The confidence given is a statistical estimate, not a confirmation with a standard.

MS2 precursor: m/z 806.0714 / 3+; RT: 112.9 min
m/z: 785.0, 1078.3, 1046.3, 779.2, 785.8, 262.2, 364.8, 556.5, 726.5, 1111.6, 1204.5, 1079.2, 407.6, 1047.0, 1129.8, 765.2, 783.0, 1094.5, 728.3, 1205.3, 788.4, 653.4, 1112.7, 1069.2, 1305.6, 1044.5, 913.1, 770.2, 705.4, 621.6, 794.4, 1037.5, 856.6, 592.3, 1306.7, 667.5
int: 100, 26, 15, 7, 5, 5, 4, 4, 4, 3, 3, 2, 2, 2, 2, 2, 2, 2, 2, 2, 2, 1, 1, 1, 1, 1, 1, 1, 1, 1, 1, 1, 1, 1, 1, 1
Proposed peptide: [+229.1629]-LNRDPTGQPGGELM[+15.9949]LGGTDSR [90%]
PTMs: a TMT 6/10/11-plex tag on the N-terminus and oxidation on M14; Theoretical neutral mass: 2415.2015 Da; Precursor mass error: -3.8 ppm; Bond coverage: 5 of 20; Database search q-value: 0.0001; Protein match: Cathepsin D (Ctsd, P24268); Taxon: Rattus norvegicus; Measured neutral mass: 2415.192 Da; Specificity: one end was not made by the enzyme; Residues the ladder does not order: L1-D4, P5-Q8, P9-G11, L13-D19, S20-R21
Fragment annotation: 262.2: y2; 1094.5: y10; 1305.6: y13; 364.8: b4^2; 1111.6: b8; 556.5: b8^2; 726.5: b12^2; 1078.3: b19^2; 1112.7: b8 M+1; 1306.7: y13 M+1

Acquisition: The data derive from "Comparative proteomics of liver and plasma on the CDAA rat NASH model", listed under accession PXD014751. The sample is from Rattus norvegicus. Sample details: strain: Han Wistar (RjHan:WI); time: 12 weeks on diet; diet: CDAA and CSAA animals mixed in one TMT plex. Protein cleavage by trypsin. For these measurements the instrument was Orbitrap Fusion Lumos and fragmentation was done by CID. Fragment m/z values are accurate only to about 0.5.